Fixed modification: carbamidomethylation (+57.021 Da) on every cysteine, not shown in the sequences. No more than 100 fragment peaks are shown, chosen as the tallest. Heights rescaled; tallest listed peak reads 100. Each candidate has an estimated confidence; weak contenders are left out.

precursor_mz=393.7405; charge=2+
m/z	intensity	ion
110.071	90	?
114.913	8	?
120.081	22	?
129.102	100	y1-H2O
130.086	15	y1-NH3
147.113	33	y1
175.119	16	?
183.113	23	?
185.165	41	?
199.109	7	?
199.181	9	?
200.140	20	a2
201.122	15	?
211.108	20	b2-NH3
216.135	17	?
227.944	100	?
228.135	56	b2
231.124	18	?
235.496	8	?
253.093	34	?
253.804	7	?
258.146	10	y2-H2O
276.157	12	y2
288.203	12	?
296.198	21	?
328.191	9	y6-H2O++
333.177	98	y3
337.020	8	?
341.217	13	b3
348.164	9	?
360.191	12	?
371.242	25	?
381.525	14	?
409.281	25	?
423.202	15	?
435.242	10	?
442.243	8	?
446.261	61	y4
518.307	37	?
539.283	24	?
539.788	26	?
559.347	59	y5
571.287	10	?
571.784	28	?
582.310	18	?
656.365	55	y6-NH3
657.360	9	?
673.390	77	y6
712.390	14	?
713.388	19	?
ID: LNLIGEK - 95%
Modifications: none | Formula: C35H63N9O11 | Mass error: +2.2 ppm | Matched intensity: 46% | Backbone bonds with an ion: 6 of 6 | Order taken from the database: none

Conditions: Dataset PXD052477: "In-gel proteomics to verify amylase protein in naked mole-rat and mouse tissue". Species listed for the study: Mus musculus and Heterocephalus glaber. The sample: extract: in-gel tryptic digest. enzyme=trypsin. The peptide ions were fragmented by HCD; the mass spectrometer was Orbitrap Exploris 480.